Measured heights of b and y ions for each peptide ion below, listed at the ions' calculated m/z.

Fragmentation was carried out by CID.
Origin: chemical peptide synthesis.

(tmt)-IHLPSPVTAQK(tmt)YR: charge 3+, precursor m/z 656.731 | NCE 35
-----
338.182:10 = y2
343.254:170 = b1
389.245:20 = b5++
412.253:10 = y4++
437.771:20 = b6++
447.772:10 = y5++
480.313:260 = b2
487.305:20 = b7++
498.295:40 = y6++
547.830:10 = y7++
573.348:20 = b9++
593.397:300 = b3
596.356:220 = y8++
637.377:40 = b10++
639.872:110 = y9++
688.398:999 = y10++
690.450:20 = b4
695.440:20 = y3
744.940:350 = y11++
777.482:50 = b5
813.470:480 = y12++
816.006:30 = b11++
823.499:30 = y4
874.535:10 = b6
894.536:40 = y5
897.538:180 = b12++
995.584:60 = y6
1191.705:30 = y8
1278.737:10 = y9
1375.790:180 = y10
-----

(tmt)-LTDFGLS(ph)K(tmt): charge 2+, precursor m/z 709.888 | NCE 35
-----
343.254:250 = b1
376.276:619 = y1
430.728:10 = y5++
444.302:70 = b2
488.241:20 = y6++
538.765:30 = y7++
543.274:110 = y2
559.329:999 = b3
656.358:110 = y3
713.380:10 = y4
763.419:350 = b5
860.448:490 = y5
876.503:170 = b6
975.475:40 = y6
1043.501:30 = b7
1076.523:70 = y7
-----

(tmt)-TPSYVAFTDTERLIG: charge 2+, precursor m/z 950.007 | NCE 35
-----
302.207:20 = y3
331.218:280 = b1
402.217:20 = y7++
458.309:230 = y4
515.303:80 = b3
526.275:20 = y9++
561.793:20 = y10++
587.351:90 = y5
611.327:60 = y11++
678.366:250 = b4
688.399:999 = y6
692.859:60 = y12++
777.434:470 = b5
784.901:260 = y14++
799.407:619 = b12++
803.426:190 = y7
848.472:589 = b6
855.949:699 = b13++
904.473:300 = y8
912.491:719 = b14++
995.540:210 = b7
1051.542:170 = y9
1096.588:160 = b8
1122.579:390 = y10
1211.615:689 = b9
1221.647:200 = y11
1312.662:30 = b10
1384.711:70 = y12
1441.705:90 = b11
1471.743:40 = y13
1568.796:759 = y14
-----

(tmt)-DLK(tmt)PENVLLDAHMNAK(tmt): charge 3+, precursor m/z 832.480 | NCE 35
-----
345.197:111 = b1
346.702:37 = y4++
376.276:740 = y1
415.231:185 = y5++
447.313:222 = y2
450.750:111 = y6++
458.281:37 = b2
508.263:74 = y7++
521.321:222 = b5++
561.356:777 = y3
564.805:74 = y8++
578.342:333 = b6++
627.877:592 = b7++
670.882:148 = y10++
684.419:703 = b8++
692.396:740 = y4
727.903:111 = y11++
740.961:481 = b9++
792.424:148 = y12++
798.474:999 = b10++
815.539:629 = b3
900.492:481 = y6
902.522:555 = b12++
912.592:37 = b4
968.042:444 = b13++
1015.519:370 = y7
1019.580:148 = y14++
1025.064:333 = b14++
1060.582:148 = b15++
1076.122:148 = y15++
1128.603:111 = y8
1155.677:37 = b6
1241.687:37 = y9
1254.746:148 = b7
1367.830:37 = b8
1454.799:37 = y11
1480.914:74 = b9
1595.941:111 = b10
1666.978:74 = b11
-----

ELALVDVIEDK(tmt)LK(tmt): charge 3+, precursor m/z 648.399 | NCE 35
-----
243.134:60 = b2
314.171:70 = b3
376.276:330 = y1
423.812:40 = y3++
427.255:50 = b4
481.326:210 = y4++
489.360:340 = y2
526.324:90 = b5
545.847:260 = y5++
602.389:270 = y6++
641.350:30 = b6
709.437:999 = y8++
727.919:310 = b11++
740.419:50 = b7
758.971:739 = y9++
784.461:130 = b12++
815.513:190 = y10++
846.618:20 = y3
851.032:350 = y11++
853.503:60 = b8
907.574:20 = y12++
982.546:40 = b9
-----